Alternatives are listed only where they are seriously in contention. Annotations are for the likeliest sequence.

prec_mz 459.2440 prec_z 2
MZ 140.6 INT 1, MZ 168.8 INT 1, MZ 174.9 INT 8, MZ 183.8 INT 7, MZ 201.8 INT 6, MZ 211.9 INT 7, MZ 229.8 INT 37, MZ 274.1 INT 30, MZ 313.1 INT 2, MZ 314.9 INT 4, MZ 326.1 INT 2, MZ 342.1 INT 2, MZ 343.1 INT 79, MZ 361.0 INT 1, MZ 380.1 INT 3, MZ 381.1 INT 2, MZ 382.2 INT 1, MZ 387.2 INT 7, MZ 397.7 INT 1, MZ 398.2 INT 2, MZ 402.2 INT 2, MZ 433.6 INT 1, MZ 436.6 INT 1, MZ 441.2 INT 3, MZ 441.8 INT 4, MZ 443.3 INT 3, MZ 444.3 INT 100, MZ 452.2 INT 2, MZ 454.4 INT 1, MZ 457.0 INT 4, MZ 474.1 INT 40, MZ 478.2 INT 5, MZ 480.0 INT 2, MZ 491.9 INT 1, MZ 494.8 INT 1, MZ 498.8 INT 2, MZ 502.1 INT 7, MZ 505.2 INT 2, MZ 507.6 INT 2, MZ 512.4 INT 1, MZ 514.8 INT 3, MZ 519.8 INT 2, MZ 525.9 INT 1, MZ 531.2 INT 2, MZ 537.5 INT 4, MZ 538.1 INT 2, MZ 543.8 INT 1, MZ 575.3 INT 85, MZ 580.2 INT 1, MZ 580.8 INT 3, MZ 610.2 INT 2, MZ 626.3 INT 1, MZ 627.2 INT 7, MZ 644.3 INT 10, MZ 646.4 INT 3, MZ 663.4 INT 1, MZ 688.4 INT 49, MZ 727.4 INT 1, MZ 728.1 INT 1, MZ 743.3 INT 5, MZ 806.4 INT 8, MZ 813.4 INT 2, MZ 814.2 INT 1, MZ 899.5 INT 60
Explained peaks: y2 +VR = 274.1, y3 +I = 387.2, y4 +G = 444.3, y5 +M = 575.3, y6 +L = 688.4, b2 +ND = 229.8, b3 +L = 343.1, b4 +M = 474.1, b5 +G = 531.2, b6 +I = 644.3, b7 +V = 743.3, b3-NH3 = 326.1, b4-NH3 = 457.0, b6-NH3 = 627.2
Peptide candidates: {"NDLMGIVR": "99%"}
Chemical formula: C38H68N12O12S
Precursor error: -7.2 ppm
Explained intensity: 71%
Cleavages seen: 6 of 7
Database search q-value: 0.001
Order taken from the database: N1-D2

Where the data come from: Species: Desulfobacula toluolica Tol2. Conditions of this sample: strain: Tol2; material: cells. Digestion protease: trypsin. MS/MS acquired on Bruker Daltonics amaZon series. Fragment tolerance: 0.5 m/z.